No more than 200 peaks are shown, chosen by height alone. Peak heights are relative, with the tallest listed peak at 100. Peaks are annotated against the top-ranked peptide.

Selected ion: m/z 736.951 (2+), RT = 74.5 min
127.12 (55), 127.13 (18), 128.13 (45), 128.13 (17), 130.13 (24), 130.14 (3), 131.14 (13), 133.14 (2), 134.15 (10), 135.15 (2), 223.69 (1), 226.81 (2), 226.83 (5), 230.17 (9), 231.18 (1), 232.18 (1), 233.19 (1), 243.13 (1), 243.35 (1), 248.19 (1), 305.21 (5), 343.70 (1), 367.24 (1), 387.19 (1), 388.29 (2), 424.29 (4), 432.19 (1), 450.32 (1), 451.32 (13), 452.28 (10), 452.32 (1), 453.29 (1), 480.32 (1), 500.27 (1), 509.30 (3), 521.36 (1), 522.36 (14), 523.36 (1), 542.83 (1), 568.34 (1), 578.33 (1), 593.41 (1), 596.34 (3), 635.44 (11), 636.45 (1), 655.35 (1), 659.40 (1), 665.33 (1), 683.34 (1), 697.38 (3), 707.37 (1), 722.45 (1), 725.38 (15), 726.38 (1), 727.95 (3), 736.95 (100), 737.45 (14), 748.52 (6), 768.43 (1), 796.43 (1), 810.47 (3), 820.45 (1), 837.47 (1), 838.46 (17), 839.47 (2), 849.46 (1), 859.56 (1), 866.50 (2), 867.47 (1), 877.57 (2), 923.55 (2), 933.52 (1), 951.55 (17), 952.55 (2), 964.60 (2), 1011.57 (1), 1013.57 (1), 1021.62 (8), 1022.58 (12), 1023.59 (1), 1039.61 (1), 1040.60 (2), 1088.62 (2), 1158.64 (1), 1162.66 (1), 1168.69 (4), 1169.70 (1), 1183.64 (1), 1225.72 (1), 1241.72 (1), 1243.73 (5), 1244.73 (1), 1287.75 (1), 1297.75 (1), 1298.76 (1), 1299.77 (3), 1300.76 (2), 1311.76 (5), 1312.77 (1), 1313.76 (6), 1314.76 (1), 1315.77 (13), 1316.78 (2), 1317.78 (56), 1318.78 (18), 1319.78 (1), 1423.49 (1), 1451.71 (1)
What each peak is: 127.12 = reporter ion; 127.13 = reporter ion; 128.13 = reporter ion; 128.13 = reporter ion; 130.13 = reporter ion; 130.14 = reporter ion; 131.14 = reporter ion; 133.14 = reporter ion; 134.15 = reporter ion; 135.15 = reporter ion; 243.13 = int. EL; 305.21 = cleaved tag; 387.19 = int. GSEL; 424.29 = a(1); 451.32 = y(1); 452.28 = b(1); 452.32 = y(1) 13C; 453.29 = b(1) 13C; 509.30 = b(2); 522.36 = y(2); 523.36 = y(2) 13C; 568.34 = a(3); 578.33 = b(3)-18; 596.34 = b(3); 635.44 = y(3); 636.45 = y(3) 13C; 697.38 = a(4); 707.37 = b(4)-18; 725.38 = b(4); 726.38 = b(4) 13C; 727.95 = parent-18^2; 736.95 = parent^2; 737.45 = parent^2 13C; 748.52 = y(4); 810.47 = a(5); 820.45 = b(5)-18; 838.46 = b(5); 839.47 = b(5) 13C; 859.56 = y(5)-18; 877.57 = y(5); 923.55 = a(6); 951.55 = b(6); 952.55 = b(6) 13C; 964.60 = y(6); 1021.62 = y(7); 1022.58 = b(7); 1023.59 = b(7) 13C
Sequences that fit:
#1 (tmtpro)-FGSELLAK(tmtpro), 99%
Modified residues: a TMTpro tag on the N-terminus and a TMTpro tag on K8 | Formula: C56[13C]14H115N11[15N]4O18 | Theoretical neutral mass: 1471.8896 Da | Share of listed intensity explained: 74% | Bond coverage: 7 of 7 | Precursor neutral mass: 1471.887 Da

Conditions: Proteolytic enzyme: trypsin. The peptides were measured on Orbitrap Fusion Lumos.